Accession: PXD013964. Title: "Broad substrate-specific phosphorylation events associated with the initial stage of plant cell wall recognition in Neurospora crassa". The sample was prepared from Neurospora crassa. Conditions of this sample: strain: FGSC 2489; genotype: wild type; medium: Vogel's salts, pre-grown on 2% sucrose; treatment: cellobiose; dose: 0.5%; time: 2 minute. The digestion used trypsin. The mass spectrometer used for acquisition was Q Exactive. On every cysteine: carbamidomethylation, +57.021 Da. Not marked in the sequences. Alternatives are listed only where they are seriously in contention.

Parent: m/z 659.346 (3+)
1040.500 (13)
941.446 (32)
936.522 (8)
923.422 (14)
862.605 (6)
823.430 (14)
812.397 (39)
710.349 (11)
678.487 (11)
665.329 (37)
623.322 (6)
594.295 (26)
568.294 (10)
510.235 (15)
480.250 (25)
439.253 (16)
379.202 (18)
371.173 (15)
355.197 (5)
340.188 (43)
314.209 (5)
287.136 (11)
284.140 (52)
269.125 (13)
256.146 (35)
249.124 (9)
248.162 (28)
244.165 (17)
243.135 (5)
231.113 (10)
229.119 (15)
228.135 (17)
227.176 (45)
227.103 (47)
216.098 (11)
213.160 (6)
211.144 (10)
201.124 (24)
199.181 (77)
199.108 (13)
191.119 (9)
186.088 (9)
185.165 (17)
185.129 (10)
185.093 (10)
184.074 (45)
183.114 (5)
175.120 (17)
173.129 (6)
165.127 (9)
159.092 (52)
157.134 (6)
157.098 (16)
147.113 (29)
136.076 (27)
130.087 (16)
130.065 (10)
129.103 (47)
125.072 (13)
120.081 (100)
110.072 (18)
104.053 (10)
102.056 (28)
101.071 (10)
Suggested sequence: LLSPWPELVEFANTMTK
How sure: very strong
Theoretical neutral mass: 1975.0125 Da | Share of listed intensity explained: 80% | Bond coverage: 12 of 16 | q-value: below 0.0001 | Organism: Neurospora crassa | Observed mass: 1975.016 Da | Order not fixed by the main ion series: P4-E7
Assigned peaks:
mz,ion
102.056,E immonium
104.053,M immonium
120.081,F immonium
129.103,y1-H2O
130.087,y1-NH3
147.113,y1
157.098,internal SP-CO
159.092,W immonium
173.129,internal LS-CO
183.114,internal LS-H2O
185.093,internal SP
185.165,internal LV-CO
186.088,internal AN
199.108,internal PE-CO
199.181,a2
201.124,internal LS
213.160,internal LV
216.098,internal NT
227.103,internal PE
227.176,b2
229.119,internal VE
243.135,internal EL
248.162,y2
256.146,internal PW-CO
269.125,internal ANT-H2O
284.140,internal PW
287.136,internal ANT
314.209,b3
340.188,internal PEL
371.173,internal SPW
379.202,y3
439.253,internal PELV
480.250,y4
510.235,internal PWPE
568.294,y10-H2O^2
594.295,y5
623.322,internal PWPEL
665.329,y6
812.397,y7
823.430,b7
923.422,y8-H2O
936.522,b8
941.446,y8
1040.500,y9